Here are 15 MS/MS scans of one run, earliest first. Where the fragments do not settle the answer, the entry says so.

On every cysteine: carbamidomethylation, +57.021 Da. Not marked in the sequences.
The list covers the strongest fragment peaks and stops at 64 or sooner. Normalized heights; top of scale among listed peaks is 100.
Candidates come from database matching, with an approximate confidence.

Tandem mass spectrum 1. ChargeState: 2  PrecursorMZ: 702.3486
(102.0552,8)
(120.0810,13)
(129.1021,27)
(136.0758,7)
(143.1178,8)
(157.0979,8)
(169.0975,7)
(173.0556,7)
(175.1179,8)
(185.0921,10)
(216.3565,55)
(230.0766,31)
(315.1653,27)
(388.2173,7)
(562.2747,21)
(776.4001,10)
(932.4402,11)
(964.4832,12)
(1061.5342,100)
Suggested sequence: no confident match

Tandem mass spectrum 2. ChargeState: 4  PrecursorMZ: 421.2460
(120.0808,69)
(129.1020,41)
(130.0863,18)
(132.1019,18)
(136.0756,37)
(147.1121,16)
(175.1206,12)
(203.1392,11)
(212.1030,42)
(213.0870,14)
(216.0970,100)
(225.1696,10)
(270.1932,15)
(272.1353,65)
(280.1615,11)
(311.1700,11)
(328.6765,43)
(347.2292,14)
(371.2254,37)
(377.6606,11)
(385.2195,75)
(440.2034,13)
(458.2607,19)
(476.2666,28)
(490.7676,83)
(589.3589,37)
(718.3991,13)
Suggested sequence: RRNDLIPNLLETVK via the M+1 peak
ID confidence: likely, 80%
Peak assignments: y1-H2O = 129.1020, y1-NH3 = 130.0863, y1 = 147.1121, y3 = 347.2292, y4-H2O = 458.2607, y4 = 476.2666, y5 = 589.3589, b12++ = 718.3991

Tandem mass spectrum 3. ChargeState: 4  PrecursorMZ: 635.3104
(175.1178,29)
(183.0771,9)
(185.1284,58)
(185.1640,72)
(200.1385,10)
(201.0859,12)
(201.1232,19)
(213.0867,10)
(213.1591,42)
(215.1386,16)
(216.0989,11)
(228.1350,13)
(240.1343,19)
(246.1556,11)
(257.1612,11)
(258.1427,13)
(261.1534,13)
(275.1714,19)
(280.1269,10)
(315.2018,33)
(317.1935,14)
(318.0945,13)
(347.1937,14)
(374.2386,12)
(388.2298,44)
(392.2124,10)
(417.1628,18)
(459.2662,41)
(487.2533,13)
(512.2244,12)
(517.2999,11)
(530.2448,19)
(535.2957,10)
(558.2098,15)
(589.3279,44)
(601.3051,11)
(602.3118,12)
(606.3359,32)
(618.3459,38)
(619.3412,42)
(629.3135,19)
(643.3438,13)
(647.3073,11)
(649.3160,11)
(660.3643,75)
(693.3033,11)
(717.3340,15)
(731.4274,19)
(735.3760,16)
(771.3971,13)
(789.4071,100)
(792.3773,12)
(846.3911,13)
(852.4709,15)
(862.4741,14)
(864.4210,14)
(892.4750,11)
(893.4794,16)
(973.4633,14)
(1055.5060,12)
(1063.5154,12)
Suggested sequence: no peptide assigned

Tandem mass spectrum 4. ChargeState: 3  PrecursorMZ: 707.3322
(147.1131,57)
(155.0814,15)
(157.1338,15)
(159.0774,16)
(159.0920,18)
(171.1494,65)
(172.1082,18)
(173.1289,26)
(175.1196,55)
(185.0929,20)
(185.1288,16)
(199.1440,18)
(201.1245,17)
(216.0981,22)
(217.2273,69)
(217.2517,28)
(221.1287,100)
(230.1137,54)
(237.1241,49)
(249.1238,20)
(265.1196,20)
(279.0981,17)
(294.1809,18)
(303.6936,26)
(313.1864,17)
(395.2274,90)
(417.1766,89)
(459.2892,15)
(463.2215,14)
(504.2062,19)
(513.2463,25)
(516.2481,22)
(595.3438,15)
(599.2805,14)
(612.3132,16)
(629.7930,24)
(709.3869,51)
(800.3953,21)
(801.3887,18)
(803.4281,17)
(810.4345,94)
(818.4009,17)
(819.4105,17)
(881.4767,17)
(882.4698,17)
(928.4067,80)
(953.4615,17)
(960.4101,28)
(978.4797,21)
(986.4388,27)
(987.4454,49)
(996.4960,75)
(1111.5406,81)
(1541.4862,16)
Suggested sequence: no reliable match

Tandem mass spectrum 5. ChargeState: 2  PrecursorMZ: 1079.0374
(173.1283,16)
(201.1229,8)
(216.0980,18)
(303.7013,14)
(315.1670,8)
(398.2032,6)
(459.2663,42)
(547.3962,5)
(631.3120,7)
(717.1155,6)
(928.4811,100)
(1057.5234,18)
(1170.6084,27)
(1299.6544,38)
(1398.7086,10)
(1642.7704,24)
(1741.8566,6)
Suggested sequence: unknown

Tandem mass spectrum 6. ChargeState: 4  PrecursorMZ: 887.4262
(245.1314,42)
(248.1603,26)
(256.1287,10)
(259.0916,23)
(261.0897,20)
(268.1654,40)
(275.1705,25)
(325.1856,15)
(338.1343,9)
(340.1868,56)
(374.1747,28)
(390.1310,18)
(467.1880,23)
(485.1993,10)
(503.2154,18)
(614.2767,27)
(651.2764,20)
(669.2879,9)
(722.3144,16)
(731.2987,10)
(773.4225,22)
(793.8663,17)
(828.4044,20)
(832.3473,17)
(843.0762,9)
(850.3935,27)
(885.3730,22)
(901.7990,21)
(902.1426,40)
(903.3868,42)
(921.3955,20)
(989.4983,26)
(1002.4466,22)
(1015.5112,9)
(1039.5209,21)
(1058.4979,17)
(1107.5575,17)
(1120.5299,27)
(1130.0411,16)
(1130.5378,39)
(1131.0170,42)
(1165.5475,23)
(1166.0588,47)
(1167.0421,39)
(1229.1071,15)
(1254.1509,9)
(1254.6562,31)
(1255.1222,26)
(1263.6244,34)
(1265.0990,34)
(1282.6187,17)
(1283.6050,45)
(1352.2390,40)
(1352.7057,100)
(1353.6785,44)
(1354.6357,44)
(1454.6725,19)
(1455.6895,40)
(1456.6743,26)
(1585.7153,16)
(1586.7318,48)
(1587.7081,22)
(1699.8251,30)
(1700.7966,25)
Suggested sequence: no peptide assigned

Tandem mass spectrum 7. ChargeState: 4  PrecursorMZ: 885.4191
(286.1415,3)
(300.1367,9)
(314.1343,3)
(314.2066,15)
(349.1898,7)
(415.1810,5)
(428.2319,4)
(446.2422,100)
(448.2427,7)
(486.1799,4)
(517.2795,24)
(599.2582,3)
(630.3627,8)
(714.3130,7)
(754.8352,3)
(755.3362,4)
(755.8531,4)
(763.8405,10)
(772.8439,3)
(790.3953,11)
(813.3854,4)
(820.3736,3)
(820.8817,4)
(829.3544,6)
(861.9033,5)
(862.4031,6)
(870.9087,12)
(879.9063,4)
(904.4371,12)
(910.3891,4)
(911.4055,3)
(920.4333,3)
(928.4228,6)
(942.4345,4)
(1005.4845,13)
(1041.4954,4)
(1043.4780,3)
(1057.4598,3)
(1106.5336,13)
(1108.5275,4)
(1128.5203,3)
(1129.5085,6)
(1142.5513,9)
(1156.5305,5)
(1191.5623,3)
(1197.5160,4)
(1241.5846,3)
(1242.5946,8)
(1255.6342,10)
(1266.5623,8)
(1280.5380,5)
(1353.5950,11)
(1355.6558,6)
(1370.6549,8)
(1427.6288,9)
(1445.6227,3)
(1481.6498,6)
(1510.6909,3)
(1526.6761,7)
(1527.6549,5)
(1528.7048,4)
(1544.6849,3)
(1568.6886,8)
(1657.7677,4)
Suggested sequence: TIVFNTNHDVLDGTETVISGASCTTNCLAPMAK via the M+1 peak
ID confidence: very likely, 90%
Modified residues: only the fixed ones | Chemical formula: C148H241N41O53S3 | Order not shown by the fragments: T1-V3, F4-I18, G20-A21, N26-C27, M31-K33
Peak assignments: int(LDG) = 286.1415, int(APM) = 300.1367, b3 = 314.2066, y3 = 349.1898, y4-H2O = 428.2319, y4 = 446.2422, y5 = 517.2795, y6 = 630.3627, b16-NH3++ = 870.9087, y8 = 904.4371, b17-NH3++ = 920.4333, y9 = 1005.4845, y10 = 1106.5336, y11 = 1266.5623, y12 = 1353.5950, y14 = 1481.6498, y15 = 1568.6886

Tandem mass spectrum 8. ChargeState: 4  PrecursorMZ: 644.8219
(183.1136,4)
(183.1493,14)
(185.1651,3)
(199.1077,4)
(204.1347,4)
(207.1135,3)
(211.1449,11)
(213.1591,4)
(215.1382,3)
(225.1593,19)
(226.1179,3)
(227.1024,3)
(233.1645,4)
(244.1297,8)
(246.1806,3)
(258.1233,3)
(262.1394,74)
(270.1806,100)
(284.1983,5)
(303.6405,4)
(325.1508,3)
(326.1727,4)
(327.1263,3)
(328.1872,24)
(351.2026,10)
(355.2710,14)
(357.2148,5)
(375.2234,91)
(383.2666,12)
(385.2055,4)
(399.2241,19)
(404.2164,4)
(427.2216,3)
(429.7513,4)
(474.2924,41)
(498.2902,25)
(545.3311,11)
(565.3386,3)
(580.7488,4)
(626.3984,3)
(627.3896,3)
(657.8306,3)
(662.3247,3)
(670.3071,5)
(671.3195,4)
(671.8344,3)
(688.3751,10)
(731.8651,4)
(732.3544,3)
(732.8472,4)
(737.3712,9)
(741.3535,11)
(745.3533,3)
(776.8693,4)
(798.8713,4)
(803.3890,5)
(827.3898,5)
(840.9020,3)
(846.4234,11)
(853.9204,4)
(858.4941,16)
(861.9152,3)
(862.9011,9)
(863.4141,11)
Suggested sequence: unidentified

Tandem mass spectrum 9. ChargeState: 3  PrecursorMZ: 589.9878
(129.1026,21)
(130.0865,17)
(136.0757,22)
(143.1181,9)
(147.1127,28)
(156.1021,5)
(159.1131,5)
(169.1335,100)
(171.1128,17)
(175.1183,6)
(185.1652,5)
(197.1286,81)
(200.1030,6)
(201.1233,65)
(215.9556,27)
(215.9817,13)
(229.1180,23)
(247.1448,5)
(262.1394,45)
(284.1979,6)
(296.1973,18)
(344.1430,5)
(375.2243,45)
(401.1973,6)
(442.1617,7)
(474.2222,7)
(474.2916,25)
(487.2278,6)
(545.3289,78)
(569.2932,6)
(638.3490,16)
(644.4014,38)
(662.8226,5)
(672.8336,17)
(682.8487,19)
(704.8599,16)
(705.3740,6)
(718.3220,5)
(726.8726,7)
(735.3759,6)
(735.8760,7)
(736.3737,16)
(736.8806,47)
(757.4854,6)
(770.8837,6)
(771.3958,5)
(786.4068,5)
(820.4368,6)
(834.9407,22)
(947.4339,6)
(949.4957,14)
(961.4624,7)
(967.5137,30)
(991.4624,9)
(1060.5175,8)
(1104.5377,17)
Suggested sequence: no peptide assigned

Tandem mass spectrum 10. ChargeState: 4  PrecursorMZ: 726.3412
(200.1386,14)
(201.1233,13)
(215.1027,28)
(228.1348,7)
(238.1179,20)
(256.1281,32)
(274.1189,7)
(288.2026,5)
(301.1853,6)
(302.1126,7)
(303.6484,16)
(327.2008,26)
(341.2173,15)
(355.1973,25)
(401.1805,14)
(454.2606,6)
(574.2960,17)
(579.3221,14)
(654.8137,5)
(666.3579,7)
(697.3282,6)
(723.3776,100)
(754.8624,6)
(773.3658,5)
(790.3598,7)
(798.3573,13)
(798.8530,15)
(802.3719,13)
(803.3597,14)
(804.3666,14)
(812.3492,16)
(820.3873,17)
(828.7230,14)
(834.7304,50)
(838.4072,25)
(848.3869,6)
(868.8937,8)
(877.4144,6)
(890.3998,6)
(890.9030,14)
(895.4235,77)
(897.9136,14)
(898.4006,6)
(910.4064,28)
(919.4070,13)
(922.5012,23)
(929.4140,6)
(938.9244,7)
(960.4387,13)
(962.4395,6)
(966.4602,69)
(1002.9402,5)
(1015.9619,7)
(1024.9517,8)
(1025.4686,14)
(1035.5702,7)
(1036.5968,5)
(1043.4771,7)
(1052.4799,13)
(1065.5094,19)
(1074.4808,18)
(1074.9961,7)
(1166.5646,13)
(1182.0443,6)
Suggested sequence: not identified

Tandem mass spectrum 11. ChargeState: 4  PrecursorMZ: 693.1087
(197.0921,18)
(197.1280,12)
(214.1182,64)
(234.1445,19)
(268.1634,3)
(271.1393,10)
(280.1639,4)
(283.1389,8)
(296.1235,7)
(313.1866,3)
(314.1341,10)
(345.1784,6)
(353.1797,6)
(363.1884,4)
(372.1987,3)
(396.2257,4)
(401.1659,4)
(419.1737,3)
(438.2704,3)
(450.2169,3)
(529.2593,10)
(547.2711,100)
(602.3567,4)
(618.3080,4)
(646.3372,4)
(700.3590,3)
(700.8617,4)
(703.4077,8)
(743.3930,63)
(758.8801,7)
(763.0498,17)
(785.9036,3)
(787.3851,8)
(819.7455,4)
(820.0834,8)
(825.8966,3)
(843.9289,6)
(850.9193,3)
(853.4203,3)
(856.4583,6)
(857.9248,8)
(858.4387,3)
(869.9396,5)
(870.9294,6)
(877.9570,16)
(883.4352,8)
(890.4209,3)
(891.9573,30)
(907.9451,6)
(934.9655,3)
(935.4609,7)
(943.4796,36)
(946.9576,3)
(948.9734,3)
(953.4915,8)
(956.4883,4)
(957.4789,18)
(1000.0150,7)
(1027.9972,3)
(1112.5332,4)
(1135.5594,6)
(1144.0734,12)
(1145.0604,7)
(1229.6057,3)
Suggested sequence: unknown

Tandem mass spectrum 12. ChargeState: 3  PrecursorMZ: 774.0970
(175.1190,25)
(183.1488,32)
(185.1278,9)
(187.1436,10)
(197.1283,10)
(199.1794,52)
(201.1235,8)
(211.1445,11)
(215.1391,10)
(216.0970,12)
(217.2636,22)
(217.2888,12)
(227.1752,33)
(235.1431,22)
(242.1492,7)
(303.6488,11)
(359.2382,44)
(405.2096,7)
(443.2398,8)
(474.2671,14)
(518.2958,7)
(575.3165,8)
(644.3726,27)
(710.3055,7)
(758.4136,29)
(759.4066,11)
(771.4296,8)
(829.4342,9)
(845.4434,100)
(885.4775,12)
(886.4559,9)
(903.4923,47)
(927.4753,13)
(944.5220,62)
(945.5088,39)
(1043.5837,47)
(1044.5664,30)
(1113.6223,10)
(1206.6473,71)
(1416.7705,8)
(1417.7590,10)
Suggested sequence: not identified

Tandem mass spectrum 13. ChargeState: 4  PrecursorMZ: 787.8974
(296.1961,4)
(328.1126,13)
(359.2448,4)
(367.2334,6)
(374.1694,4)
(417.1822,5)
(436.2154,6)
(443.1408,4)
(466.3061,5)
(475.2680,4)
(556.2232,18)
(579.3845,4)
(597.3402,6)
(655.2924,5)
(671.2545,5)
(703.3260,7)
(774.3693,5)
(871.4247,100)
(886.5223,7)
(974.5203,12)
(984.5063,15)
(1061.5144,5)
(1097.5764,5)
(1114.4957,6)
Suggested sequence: not identified

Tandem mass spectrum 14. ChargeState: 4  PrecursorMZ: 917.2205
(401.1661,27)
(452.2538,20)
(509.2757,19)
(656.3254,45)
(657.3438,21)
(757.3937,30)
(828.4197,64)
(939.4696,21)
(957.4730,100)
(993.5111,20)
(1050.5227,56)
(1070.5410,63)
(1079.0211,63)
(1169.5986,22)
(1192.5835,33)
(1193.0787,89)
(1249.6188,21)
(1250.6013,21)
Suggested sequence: unassigned

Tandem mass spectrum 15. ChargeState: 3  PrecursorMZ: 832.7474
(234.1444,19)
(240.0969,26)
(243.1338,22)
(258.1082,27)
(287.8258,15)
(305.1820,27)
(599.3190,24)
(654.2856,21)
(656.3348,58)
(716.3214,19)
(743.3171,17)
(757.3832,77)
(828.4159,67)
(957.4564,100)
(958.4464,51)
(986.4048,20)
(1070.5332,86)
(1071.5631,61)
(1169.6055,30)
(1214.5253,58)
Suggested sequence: unknown

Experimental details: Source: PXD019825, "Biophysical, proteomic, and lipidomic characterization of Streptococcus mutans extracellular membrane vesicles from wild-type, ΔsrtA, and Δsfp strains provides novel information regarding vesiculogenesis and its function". Sample from Streptococcus mutans serotype C. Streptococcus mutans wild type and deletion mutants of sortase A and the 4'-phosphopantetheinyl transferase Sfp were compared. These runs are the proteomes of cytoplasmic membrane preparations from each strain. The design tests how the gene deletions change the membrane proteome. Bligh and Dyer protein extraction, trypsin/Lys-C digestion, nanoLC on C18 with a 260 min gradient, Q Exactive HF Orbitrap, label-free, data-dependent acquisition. Recorded for this sample: material: cytoplasmic membrane; medium: Terleckyj defined medium; genotype: srtA deletion. Cleavage enzyme: trypsin. For these measurements the instrument was Q Exactive HF.